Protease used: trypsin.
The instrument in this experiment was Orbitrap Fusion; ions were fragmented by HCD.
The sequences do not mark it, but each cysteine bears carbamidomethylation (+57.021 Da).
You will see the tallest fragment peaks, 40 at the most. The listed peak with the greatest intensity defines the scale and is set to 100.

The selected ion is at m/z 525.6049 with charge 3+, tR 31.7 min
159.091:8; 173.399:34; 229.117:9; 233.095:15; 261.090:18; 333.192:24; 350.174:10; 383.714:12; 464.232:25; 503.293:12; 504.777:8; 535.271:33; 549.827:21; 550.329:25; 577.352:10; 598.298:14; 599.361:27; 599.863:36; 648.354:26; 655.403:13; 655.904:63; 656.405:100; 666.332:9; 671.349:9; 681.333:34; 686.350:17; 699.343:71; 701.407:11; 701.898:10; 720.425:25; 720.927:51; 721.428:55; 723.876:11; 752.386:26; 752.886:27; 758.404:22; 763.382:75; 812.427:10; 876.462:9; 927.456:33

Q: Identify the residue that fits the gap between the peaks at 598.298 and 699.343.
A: The gap amounts to 101.045; the matching residue is threonine (T) at residue mass 101.048.

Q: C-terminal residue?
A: Lysine [K].

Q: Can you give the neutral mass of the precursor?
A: Neutral mass = 3 × (m/z − 1.00728) = 1573.793 Da.

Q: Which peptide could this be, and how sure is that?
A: ATRPDGTIDLAMWK (99%)

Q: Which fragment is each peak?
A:
* 159.091 = immonium W
* 333.192 = y2
* 350.174 = b7 2+
* 464.232 = y3
* 535.271 = y4
* 598.298 = b6
* 648.354 = y5
* 671.349 = a7
* 681.333 = b7-H2O
* 699.343 = b7
* 752.386 = y13 2+
* 752.886 = y13 2+ iso1
* 763.382 = y6
* 812.427 = b8
* 876.462 = y7
* 927.456 = b9

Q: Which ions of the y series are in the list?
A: y2, y3, y4, y5, y6, y7 and y13.

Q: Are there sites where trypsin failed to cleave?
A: No, none.

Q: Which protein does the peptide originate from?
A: Phage tail sheath protein (FEAC_28460, A0A0D8FR14), residues 255 to 268.